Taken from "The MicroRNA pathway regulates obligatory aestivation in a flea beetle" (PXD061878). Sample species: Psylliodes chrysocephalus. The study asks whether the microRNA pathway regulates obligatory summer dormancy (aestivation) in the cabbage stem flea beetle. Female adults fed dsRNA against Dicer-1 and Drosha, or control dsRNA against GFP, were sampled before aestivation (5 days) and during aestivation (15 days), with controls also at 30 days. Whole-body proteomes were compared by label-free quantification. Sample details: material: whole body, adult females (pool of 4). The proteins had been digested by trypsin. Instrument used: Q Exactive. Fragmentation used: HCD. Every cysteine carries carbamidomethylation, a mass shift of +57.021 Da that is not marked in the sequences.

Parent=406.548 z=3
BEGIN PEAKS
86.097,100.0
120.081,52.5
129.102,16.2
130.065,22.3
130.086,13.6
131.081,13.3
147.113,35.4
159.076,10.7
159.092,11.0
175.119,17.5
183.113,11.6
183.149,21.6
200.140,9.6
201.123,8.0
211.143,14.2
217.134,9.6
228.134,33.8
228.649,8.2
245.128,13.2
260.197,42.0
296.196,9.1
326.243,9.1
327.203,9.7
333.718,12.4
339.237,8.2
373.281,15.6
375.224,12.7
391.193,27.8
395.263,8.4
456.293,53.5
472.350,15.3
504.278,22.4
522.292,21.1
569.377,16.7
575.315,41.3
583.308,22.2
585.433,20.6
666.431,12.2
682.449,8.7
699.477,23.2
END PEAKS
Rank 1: SAINWAALSER (firm, 99%)
Modifications: none; Theoretical neutral mass: 1216.6200 Da; Explained intensity: 29%; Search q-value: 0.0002; Protein's organism: Psylliodes chrysocephalus; Measured neutral mass: 1216.622 Da
Peak labels:
BEGIN PEAKS
86.097,100.0 [immonium L/I]
120.081,52.5 [?]
129.102,16.2 [?]
130.065,22.3 [?]
130.086,13.6 [?]
131.081,13.3 [a2]
147.113,35.4 [?]
159.076,10.7 [b2]
159.092,11.0 [immonium W]
175.119,17.5 [y1]
183.113,11.6 [?]
183.149,21.6 [?]
200.140,9.6 [?]
201.123,8.0 [?]
211.143,14.2 [?]
217.134,9.6 [?]
228.134,33.8 [?]
228.649,8.2 [?]
245.128,13.2 [?]
260.197,42.0 [?]
296.196,9.1 [?]
326.243,9.1 [?]
327.203,9.7 [?]
333.718,12.4 [?]
339.237,8.2 [?]
373.281,15.6 [?]
375.224,12.7 [?]
391.193,27.8 [y3]
395.263,8.4 [?]
456.293,53.5 [?]
472.350,15.3 [?]
504.278,22.4 [y4]
522.292,21.1 [?]
569.377,16.7 [?]
575.315,41.3 [y5]
583.308,22.2 [?]
585.433,20.6 [?]
666.431,12.2 [?]
682.449,8.7 [?]
699.477,23.2 [?]
END PEAKS